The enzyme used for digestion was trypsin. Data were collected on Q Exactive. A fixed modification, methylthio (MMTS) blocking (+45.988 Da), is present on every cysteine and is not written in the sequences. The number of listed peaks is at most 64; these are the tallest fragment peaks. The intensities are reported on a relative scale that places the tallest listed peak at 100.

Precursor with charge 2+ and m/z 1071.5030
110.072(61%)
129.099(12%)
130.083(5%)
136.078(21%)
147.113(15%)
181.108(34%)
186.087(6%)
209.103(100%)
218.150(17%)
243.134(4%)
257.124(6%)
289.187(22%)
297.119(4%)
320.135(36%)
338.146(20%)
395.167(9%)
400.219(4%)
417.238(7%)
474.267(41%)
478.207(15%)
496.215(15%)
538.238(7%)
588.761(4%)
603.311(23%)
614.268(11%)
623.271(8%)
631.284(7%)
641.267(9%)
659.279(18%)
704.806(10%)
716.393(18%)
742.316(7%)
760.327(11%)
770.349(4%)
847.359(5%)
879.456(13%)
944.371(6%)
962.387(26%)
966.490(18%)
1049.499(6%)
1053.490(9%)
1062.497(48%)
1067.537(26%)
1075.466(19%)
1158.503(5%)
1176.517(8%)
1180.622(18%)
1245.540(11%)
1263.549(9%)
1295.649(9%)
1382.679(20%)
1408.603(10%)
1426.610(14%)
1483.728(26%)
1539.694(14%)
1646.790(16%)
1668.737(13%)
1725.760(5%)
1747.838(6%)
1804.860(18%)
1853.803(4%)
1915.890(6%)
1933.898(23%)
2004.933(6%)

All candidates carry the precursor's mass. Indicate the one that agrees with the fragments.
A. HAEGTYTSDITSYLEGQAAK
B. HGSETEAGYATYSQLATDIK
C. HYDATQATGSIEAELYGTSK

HAEGTYTSDITSYLEGQAAK, candidate A. The number of matched b and y ions is 37 for A, 2 for B and 2 for C.

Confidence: almost certain
Assignments: 110.072 [immonium H] | 136.078 [immonium Y] | 147.113 [y1] | 181.108 [a2] | 186.087 [internal GQ] | 209.103 [b2] | 218.150 [y2] | 243.134 [internal LE] | 257.124 [internal GQA] | 289.187 [y3] | 320.135 [b3-H2O] | 338.146 [b3] | 395.167 [b4] | 400.219 [y4-NH3] | 474.267 [y5] | 478.207 [b5-H2O] | 496.215 [b5] | 538.238 [b10++] | 588.761 [b11++] | 603.311 [y6] | 623.271 [b12-H2O++] | 631.284 [a6] | 641.267 [b6-H2O] | 659.279 [b6] | 704.806 [b13-H2O++] | 716.393 [y7] | 742.316 [b7-H2O] | 760.327 [b7] | 770.349 [b14++] | 847.359 [b8] | 879.456 [y8] | 944.371 [b9-H2O] | 962.387 [b9] | 966.490 [y9] | 1062.497 [precursor-H2O++] | 1067.537 [y10] | 1075.466 [b10] | 1158.503 [b11-H2O] | 1176.517 [b11] | 1180.622 [y11] | 1245.540 [b12-H2O] | 1263.549 [b12] | 1295.649 [y12] | 1382.679 [y13] | 1408.603 [b13-H2O] | 1426.610 [b13] | 1483.728 [y14] | 1539.694 [b14] | 1646.790 [y15] | 1668.737 [b15] | 1725.760 [b16] | 1747.838 [y16] | 1804.860 [y17] | 1853.803 [b17] | 1915.890 [y18-H2O] | 1933.898 [y18] | 2004.933 [y19]